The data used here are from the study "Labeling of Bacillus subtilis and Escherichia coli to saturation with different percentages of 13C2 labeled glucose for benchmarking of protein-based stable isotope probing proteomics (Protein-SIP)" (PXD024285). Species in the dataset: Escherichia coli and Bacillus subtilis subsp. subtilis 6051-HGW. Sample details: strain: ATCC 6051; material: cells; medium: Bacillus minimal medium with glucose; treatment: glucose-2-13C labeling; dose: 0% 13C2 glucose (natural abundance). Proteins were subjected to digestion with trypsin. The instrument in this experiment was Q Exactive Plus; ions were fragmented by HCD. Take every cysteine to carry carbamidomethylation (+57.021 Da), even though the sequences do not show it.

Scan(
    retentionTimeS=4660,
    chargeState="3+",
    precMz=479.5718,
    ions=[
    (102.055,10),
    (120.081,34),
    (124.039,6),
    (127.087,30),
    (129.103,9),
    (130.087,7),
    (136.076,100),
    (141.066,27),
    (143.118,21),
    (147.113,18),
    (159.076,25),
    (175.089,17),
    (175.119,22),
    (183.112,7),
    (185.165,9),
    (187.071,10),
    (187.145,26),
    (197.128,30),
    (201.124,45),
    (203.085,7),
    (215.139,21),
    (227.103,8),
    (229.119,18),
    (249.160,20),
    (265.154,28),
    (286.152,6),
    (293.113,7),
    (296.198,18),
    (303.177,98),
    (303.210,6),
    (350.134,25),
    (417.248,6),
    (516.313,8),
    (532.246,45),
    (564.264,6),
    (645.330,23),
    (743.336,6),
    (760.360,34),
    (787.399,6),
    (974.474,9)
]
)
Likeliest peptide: GEYLTIDLNDQR, 99%
Modified residues: none | Elemental formula: C61H97N17O23 | Calculated monoisotopic mass: 1435.6943 Da | Explained intensity: 65% | Cleavages seen: 8 of 11 | Protein's organism: Bacillus subtilis | Stretches of unproven order: G1-E2, L4-T5, N9-D10
Ions assigned:
102.06 E immonium
136.08 Y immonium
159.08 a2
175.12 y1
187.07 b2
187.15 internal-LT-CO
197.13 internal-LT-H2O
201.12 internal-ID-CO
215.14 internal-LT
229.12 internal-ID
286.15 y2-NH3
293.11 internal-EY
303.18 y2
350.13 b3
532.25 y4
564.26 b5
645.33 y5
743.34 y6-NH3
760.36 y6